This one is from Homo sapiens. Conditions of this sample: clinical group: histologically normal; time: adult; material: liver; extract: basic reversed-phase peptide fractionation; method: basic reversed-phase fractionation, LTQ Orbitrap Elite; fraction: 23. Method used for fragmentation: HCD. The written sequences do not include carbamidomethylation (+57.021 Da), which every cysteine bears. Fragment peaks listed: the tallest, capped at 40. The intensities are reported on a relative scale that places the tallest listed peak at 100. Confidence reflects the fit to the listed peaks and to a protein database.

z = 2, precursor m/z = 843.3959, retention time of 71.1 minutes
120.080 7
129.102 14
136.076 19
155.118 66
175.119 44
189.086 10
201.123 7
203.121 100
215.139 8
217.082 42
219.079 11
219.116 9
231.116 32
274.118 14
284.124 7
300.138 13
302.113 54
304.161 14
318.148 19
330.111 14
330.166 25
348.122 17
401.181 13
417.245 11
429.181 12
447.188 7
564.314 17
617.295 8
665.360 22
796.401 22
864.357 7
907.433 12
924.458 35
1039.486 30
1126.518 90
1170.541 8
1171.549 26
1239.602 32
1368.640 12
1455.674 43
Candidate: VMSELSDQMTFIER
Estimated probability: 99%
Modified residues: none; Theoretical neutral mass: 1684.7800 Da; Mass error: -1.7 ppm; Organism: Homo sapiens; Residues the ladder does not order: V1-M2
Annotation:
120.08	F immonium
175.12	y(1)
189.09	internal-SE-CO
201.12	internal-LS
203.12	a(2)
217.08	internal-SE
219.08	internal-MS
231.12	b(2)
300.14	b(3)-H2O
304.16	y(2)
318.15	b(3)
330.11	internal-MSE-H2O
330.17	internal-SEL
348.12	internal-MSE
417.25	y(3)
429.18	b(4)-H2O
447.19	b(4)
564.31	y(4)
665.36	y(5)
796.40	y(6)
907.43	y(7)-NH3
924.46	y(7)
1039.49	y(8)
1126.52	y(9)
1239.60	y(10)
1368.64	y(11)
1455.67	y(12)